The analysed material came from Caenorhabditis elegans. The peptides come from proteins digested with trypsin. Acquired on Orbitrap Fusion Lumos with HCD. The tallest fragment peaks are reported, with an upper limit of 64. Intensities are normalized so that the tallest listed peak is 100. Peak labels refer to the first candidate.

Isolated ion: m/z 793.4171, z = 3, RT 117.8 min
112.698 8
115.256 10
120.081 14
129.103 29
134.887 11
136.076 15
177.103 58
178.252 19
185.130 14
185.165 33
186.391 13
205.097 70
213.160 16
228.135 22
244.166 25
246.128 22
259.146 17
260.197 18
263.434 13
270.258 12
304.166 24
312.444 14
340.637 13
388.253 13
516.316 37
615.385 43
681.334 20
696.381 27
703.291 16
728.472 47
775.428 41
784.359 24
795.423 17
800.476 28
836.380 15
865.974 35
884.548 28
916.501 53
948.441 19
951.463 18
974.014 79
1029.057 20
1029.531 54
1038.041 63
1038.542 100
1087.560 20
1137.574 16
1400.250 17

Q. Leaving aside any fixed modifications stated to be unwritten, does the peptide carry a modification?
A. No.

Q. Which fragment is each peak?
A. 260.197 y2 | 388.253 y3 | 516.316 y4 | 615.385 y5 | 728.472 y6 | 884.548 y8 | 865.974 y15++ | 916.501 y16++ | 974.014 y17++ | 1038.041 y18++ | 1087.560 y19++ | 205.097 b2 | 304.166 b3 | 951.463 b8 | 129.103 y1-H2O | 1029.531 y18-NH3++ | 681.334 b12-H2O++ | 177.103 a2 | 185.165 internal-VL-CO | 213.160 internal-VL | 228.135 internal-VQ | 120.081 Imm-F | 1038.542 y18++ isotope

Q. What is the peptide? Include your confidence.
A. GFVQDTFRPTETDGVLVQQLK
Conf.: 99%